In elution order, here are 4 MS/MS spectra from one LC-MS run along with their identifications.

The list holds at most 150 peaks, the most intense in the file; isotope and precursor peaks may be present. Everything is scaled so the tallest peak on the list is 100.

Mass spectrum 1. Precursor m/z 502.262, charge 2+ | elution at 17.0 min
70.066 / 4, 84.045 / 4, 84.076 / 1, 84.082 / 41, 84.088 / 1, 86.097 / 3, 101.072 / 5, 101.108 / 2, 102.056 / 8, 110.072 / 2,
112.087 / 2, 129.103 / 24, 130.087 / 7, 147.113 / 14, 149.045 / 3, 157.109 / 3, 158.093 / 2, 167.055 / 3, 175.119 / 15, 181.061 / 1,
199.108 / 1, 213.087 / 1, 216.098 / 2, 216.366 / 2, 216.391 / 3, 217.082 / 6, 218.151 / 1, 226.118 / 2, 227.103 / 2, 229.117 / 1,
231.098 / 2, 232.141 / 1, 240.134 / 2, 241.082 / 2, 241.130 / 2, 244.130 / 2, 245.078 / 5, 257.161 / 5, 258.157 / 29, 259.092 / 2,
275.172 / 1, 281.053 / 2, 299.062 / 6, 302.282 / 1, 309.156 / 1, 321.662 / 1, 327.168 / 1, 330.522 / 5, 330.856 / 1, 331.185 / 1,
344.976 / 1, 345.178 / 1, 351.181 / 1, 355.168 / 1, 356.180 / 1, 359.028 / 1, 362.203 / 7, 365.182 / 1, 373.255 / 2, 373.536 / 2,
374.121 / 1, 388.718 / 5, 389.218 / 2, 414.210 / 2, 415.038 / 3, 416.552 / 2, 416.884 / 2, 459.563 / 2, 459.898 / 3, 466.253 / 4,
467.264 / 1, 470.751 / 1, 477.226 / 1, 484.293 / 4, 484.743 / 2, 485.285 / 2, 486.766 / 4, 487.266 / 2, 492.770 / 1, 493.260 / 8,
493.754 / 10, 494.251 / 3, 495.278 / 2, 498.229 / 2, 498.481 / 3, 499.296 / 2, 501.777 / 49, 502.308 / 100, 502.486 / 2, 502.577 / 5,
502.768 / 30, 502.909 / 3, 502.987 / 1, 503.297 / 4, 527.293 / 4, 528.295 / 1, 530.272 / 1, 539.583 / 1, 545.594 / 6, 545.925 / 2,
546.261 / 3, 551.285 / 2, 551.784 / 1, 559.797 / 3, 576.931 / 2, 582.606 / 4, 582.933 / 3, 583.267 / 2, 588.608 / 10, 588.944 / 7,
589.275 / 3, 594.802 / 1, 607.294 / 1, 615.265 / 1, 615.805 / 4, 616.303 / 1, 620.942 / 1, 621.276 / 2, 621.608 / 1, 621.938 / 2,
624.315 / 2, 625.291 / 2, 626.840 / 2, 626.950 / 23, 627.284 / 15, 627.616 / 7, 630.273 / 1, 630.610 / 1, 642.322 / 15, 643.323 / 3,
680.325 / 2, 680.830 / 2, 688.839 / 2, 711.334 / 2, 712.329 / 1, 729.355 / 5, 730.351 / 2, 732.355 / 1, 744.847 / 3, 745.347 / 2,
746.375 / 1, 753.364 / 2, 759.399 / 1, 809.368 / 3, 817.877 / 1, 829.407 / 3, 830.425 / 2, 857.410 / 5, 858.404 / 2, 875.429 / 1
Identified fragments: [(84.05, "E-H2O immonium"), (84.08, "K-NH3 immonium"), (86.10, "L/I immonium"), (101.07, "Q immonium"), (101.11, "K immonium"), (102.06, "E immonium"), (112.09, "R-NH3 immonium"), (129.10, "y1-H2O"), (130.09, "y1-NH3"), (147.11, "y1"), (257.16, "y2-H2O"), (258.16, "a2"), (275.17, "y2"), (321.66, "b6²⁺"), (345.18, "y3-NH3"), (351.18, "y7-NH3²⁺"), (362.20, "y3"), (365.18, "b7²⁺"), (414.21, "b4"), (477.23, "y4"), (493.26, "precursor-H2O²⁺"), (493.75, "precursor-NH3²⁺"), (494.25, "precursor-NH3²⁺ 13C"), (499.30, "a5"), (527.29, "b5"), (528.30, "b5 13C"), (624.32, "b6-H2O"), (625.29, "b6-NH3"), (642.32, "b6"), (643.32, "b6 13C"), (729.36, "b7"), (829.41, "y8-H2O"), (857.41, "b8")]
Candidates, best first:
1. REAGIDSQK 99%
Mods: none | Theoretical neutral mass: 1002.5094 Da | Matched intensity: 31% | Protein match: Uncharacterized protein (Esi_0144_0049, D7FKI3) | Neutral mass: 1002.509 Da | Stretches of unproven order: R1-G4

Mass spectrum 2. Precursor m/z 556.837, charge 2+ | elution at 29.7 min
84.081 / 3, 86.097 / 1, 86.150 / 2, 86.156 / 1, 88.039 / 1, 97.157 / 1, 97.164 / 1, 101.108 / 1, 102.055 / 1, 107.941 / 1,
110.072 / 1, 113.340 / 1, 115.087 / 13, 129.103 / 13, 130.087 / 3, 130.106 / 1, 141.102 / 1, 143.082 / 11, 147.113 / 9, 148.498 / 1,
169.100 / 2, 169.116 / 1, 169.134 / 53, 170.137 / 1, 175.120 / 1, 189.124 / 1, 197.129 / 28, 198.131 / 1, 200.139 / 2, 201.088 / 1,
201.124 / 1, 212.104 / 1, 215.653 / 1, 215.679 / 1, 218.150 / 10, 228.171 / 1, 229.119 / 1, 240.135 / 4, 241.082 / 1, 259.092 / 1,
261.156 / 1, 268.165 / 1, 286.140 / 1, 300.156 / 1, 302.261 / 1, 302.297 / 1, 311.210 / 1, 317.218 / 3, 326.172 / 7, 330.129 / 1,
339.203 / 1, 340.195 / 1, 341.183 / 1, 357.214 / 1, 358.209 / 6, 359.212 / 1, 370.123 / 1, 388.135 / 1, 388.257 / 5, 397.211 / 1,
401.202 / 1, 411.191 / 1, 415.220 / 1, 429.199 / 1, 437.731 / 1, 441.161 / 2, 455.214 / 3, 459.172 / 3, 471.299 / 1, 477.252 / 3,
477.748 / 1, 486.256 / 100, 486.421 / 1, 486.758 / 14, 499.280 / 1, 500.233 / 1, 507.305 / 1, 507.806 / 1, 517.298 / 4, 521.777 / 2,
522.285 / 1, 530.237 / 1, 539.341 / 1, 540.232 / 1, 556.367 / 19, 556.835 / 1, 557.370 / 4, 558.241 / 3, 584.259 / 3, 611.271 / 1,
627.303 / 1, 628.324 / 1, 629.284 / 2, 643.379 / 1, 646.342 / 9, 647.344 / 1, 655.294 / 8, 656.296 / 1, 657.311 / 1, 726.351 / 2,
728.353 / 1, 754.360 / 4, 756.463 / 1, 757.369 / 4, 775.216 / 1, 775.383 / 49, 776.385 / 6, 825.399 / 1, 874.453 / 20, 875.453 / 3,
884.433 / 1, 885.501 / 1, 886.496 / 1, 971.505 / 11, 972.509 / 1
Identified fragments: [(84.08, "K-NH3 immonium"), (86.10, "L/I immonium"), (101.11, "K immonium"), (102.06, "E immonium"), (129.10, "y1-H2O"), (130.09, "y1-NH3"), (130.11, "y1-H2O 13C"), (147.11, "y1"), (228.17, "b2"), (261.16, "y2"), (339.20, "b3-H2O"), (341.18, "y3-NH3"), (357.21, "b3"), (358.21, "y3"), (359.21, "y3 13C"), (471.30, "y4"), (507.31, "y9²⁺"), (507.81, "y9²⁺ 13C"), (556.84, "precursor²⁺"), (643.38, "y6"), (756.46, "y7"), (885.50, "y8")]
Candidates, best first:
1. VKELTAIPNK 90%
Mods: none | Theoretical neutral mass: 1111.6601 Da | Matched intensity: 9% | Protein match: Uncharacterized protein (Esi_0283_0013, D8LK88) | Neutral mass: 1111.659 Da | Stretches of unproven order: T5-A6
Probably mixed in: AAPVEEEAVAK, charge 2, m/z 557.29; its peaks: b2 143.08, y2 218.15, b3 240.14, y3 317.22, y4 388.26, y5 517.30, y6 646.34, y7 775.38, y8 874.45, y9 971.51

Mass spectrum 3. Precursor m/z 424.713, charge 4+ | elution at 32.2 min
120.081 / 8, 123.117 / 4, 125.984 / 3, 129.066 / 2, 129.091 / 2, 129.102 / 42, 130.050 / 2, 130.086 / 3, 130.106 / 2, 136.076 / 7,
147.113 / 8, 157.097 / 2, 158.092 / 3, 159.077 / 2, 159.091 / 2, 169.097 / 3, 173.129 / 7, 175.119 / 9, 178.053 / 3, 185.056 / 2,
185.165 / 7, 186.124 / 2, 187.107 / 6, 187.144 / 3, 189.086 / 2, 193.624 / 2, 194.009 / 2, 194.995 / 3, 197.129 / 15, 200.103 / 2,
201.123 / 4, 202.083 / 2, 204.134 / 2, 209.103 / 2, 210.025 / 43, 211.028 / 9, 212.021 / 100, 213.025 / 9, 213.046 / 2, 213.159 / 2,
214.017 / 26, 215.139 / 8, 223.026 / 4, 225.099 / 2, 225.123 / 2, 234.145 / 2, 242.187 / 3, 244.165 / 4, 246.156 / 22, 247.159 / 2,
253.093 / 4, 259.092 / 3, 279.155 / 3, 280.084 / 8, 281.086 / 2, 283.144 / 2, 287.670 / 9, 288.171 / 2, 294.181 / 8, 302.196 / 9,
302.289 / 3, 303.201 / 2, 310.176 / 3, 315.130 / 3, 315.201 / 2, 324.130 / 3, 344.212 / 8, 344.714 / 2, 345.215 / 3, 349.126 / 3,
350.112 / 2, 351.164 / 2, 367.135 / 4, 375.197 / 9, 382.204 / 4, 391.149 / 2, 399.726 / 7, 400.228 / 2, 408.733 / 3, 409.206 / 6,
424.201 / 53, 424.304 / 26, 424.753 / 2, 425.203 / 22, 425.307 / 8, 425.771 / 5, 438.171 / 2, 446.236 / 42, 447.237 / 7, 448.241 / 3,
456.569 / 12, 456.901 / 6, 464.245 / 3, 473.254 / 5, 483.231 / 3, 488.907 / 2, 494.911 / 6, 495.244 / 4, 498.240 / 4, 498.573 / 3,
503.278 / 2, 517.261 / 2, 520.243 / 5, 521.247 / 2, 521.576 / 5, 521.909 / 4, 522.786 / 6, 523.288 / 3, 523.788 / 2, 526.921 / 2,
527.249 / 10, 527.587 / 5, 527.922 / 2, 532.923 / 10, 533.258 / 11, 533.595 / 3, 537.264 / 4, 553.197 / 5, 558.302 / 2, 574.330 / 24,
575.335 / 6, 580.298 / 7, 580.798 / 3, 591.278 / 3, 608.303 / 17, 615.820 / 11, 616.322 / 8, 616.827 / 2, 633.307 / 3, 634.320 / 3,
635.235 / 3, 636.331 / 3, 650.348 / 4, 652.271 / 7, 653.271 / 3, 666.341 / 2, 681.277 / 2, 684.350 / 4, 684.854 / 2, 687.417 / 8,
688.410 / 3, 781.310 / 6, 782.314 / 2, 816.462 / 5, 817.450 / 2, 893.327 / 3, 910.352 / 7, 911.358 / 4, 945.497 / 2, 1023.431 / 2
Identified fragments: [(158.09, "y1-NH3"), (175.12, "y1"), (186.12, "a2"), (246.16, "y2"), (247.16, "y2 13C"), (279.16, "y5-NH3²⁺"), (287.67, "y5²⁺"), (288.17, "y5²⁺ 13C"), (324.13, "internal DHA"), (344.21, "y6²⁺"), (344.71, "y6²⁺ 13C"), (367.14, "internal NDH"), (375.20, "y3"), (399.73, "y7-H2O²⁺"), (400.23, "y7-H2O²⁺ 13C"), (408.73, "y7²⁺"), (438.17, "internal NDHA"), (446.24, "y4"), (447.24, "y4 13C"), (448.24, "y4 13C2"), (456.57, "y12³⁺"), (456.90, "y12³⁺ 13C"), (464.25, "y8-H2O²⁺"), (473.25, "y8²⁺"), (494.91, "y13³⁺"), (495.24, "y13³⁺ 13C"), (522.79, "y9²⁺"), (523.29, "y9²⁺ 13C"), (523.79, "y9²⁺ 13C2"), (532.92, "y14³⁺"), (533.26, "y14³⁺ 13C"), (533.60, "y14³⁺ 13C2"), (574.33, "y5"), (575.34, "y5 13C"), (580.30, "y10²⁺"), (580.80, "y10²⁺ 13C"), (615.82, "y11²⁺"), (616.32, "y11²⁺ 13C"), (616.83, "y11²⁺ 13C2"), (635.24, "b6-NH3"), (652.27, "b6"), (653.27, "b6 13C"), (684.35, "y12²⁺"), (684.85, "y12²⁺ 13C"), (687.42, "y6"), (816.46, "y7"), (945.50, "y8")]
Candidates, best first:
1. VNDHADVEELKAEAR 99%
Mods: none | Theoretical neutral mass: 1694.8224 Da | Matched intensity: 31% | Protein match: ornithine carbamoyltransferase (OTC, D8LLH5) | Neutral mass: 1694.823 Da | Stretches of unproven order: none

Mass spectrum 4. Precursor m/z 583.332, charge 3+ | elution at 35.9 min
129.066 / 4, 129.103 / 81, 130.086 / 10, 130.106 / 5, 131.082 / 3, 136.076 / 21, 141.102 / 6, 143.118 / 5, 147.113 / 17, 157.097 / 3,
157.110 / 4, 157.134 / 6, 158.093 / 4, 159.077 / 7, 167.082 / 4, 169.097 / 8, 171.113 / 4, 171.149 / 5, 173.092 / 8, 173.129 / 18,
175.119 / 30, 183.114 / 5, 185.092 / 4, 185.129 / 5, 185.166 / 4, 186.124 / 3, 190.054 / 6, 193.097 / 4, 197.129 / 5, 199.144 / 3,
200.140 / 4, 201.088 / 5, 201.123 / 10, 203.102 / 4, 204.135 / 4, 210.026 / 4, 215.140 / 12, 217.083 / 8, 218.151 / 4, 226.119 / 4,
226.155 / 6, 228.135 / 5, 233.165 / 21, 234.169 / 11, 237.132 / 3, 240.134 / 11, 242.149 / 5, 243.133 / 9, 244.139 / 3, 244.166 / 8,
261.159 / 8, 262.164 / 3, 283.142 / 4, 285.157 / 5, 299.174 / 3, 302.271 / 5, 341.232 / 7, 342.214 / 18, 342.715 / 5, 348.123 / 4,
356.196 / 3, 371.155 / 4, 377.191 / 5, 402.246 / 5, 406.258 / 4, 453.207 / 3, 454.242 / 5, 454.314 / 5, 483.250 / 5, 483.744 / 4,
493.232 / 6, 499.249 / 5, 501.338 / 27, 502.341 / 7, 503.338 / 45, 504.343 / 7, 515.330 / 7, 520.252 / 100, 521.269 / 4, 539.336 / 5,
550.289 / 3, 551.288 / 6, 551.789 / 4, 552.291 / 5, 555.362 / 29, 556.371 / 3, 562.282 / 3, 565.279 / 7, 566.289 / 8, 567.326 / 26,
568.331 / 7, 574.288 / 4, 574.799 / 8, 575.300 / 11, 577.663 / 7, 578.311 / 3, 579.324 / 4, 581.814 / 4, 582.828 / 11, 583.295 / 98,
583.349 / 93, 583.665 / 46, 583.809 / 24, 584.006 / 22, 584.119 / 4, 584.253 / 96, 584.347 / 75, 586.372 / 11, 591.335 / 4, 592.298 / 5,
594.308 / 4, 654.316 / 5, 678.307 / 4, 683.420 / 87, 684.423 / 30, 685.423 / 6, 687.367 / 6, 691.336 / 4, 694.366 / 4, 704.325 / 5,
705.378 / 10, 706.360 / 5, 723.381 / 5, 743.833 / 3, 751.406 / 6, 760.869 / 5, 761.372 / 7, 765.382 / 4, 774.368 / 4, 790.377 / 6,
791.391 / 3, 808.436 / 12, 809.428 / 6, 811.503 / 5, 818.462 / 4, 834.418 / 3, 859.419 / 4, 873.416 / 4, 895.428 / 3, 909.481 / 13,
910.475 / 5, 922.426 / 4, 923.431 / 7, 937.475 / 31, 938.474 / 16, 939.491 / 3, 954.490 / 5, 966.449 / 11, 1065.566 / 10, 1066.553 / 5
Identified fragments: [(157.11, "y1-H2O"), (158.09, "y1-NH3"), (175.12, "y1"), (237.13, "b2-NH3"), (342.21, "y6²⁺"), (342.72, "y6²⁺ 13C"), (371.16, "internal PSGE"), (402.25, "y3"), (406.26, "y7²⁺"), (454.24, "b4"), (499.25, "internal PSGEK"), (515.33, "y4"), (567.33, "b5"), (568.33, "b5 13C"), (577.66, "precursor-NH3³⁺"), (586.37, "y5"), (591.34, "y11²⁺"), (683.42, "y6"), (684.42, "y6 13C"), (685.42, "y6 13C2"), (751.41, "b7"), (808.44, "b8"), (909.48, "a9"), (937.48, "b9"), (938.47, "b9 13C"), (1065.57, "b10")]
Candidates, best first:
1. RPEALPSGEKPALINR 99%
Mods: none | Theoretical neutral mass: 1746.9741 Da | Matched intensity: 21% | Protein match: Glycine transporter domain-containing protein (Esi_0129_0067, D8LE41) | Neutral mass: 1746.974 Da | Stretches of unproven order: R1-A4, P6-S7, I14-N15

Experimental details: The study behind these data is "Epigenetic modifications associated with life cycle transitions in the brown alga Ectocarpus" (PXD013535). Material from Ectocarpus siliculosus was analysed. The sample: strain: Ec32; material: histones from isolated nuclei; extract: acid-extracted histones, SDS-PAGE gel band, protease digest. The proteins were cleaved with trypsin. MS/MS on Q Exactive HF-X, fragmentation by HCD.